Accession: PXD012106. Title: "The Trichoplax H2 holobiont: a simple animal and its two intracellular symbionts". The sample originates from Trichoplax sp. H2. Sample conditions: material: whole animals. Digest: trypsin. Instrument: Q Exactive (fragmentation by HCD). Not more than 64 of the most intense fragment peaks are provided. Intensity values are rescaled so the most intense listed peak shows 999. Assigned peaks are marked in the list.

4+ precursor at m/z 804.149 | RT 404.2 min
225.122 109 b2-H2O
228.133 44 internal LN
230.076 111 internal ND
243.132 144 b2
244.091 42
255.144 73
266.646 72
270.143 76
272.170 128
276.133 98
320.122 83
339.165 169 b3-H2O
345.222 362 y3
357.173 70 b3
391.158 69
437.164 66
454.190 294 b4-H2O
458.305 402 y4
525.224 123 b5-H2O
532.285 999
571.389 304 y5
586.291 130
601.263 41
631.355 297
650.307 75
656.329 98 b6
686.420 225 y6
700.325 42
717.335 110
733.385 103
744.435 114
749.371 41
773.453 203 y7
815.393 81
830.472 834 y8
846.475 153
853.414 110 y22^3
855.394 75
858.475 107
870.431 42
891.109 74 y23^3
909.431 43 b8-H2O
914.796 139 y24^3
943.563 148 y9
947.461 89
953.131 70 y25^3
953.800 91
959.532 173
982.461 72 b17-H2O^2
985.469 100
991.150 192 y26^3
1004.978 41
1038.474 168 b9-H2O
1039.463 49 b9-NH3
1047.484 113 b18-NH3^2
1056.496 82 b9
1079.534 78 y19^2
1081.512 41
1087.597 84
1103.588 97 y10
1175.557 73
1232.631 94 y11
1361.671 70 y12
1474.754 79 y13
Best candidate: ELNDALDREPTDNQKLEEC(cam)LGSDILGLR - 99%
Modified residues: carbamidomethylation on C19; Chemical formula: C133H221N39O51S; Intensity explained: 58%; Bonds covered: 17 of 27; From protein: Ras-GAP domain-containing protein (TRIADDRAFT_37304, B3RR54); Location: 281-308; Order taken from the database: E1-L2, D7-E9, P10-K15, G26-R28